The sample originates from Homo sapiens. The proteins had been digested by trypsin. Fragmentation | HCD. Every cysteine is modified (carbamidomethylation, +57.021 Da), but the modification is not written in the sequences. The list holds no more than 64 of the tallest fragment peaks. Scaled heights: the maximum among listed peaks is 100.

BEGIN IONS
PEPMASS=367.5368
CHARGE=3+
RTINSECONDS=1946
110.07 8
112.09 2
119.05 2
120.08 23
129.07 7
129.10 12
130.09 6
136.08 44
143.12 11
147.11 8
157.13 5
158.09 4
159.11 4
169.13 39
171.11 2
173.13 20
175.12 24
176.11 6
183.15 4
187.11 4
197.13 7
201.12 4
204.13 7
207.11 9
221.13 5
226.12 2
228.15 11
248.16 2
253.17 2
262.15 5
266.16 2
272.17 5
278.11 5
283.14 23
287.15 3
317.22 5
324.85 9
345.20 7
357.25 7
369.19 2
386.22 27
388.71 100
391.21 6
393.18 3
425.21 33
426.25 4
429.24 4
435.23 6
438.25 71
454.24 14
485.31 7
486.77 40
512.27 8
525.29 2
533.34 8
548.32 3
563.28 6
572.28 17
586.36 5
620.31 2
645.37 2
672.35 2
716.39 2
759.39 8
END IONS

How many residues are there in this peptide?
11 residues long.

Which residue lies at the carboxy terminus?
Arginine, i.e. R.

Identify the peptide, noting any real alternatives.
GAPVSFRPGGR
Posterior probability: 0.99

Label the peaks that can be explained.
| m/z | ion |
|---|---|
| 175.12 | y1 |
| 386.22 | y4 |
| 345.20 | y6^2 |
| 388.71 | y7^2 |
| 438.25 | y8^2 |
| 486.77 | y9^2 |
| 324.85 | y9^3 |
| 129.07 | b2 |
| 226.12 | b3 |
| 435.23 | b9^2 |
| 158.09 | y1-NH3 |
| 369.19 | y4-NH3 |
| 525.29 | y5-NH3 |
| 759.39 | y7-NH3 |
| 429.24 | y8-H2O^2 |
| 159.11 | internal-VS-CO |
| 169.13 | internal-PV-CO |
| 187.11 | internal-VS |
| 197.13 | internal-PV |
| 391.21 | internal-SFR |
| 112.09 | R-NH3 immonium |
| 120.08 | F immonium |